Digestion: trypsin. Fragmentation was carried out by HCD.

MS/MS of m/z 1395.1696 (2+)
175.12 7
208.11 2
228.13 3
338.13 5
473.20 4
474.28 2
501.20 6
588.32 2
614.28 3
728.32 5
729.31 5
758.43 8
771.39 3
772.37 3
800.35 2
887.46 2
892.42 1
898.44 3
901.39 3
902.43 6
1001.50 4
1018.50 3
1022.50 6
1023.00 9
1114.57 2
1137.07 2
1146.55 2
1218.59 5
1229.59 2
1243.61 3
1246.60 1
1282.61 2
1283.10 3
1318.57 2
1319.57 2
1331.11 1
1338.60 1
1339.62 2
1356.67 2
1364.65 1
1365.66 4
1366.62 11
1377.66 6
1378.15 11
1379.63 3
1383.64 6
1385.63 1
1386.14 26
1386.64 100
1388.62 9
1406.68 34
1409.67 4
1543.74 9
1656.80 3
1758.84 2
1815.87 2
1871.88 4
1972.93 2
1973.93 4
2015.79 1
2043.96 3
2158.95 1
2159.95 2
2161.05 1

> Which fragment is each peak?
y1 +R = 175.12, y3 +WL = 474.28, y4 +N = 588.32, y6 +GL = 758.43, y7 +E = 887.46, y8 +M = 1018.50, y9 +Q = 1146.55, y11 +PY = 1406.68, y12 +H = 1543.74, y12 2+ = 772.37, y13 +L = 1656.80, y16 +GGT = 1871.88, y17 +T = 1972.93, y18 +A = 2043.96, y18 2+ = 1022.50, y22 2+ = 1282.61, y23 2+ +P = 1331.11, b12 = 1246.60, b13 +H = 1383.64, b2-H2O = 208.11, b3-NH3 = 338.13, b4-NH3 = 501.20, b5-NH3 = 614.28, b6-H2O = 728.32, b6-NH3 = 729.31, b7-NH3 = 800.35, b8-NH3 = 901.39, b13-H2O = 1365.66, b13-NH3 = 1366.62, a12 = 1218.59, precursor-H2O 2+ = 1386.14, precursor-NH3 2+ = 1386.64, int LN = 228.13, y18 2+ 13C = 1023.00, y17 13C = 1973.93

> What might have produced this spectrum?
- QPEYLDATGGTLHPYQMEGLNWLR | very high

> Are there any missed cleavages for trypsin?
There are none.

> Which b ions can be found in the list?
b12 and b13.

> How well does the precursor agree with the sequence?
The error is -1.2 ppm relative to the theoretical m/z of 1395.1712.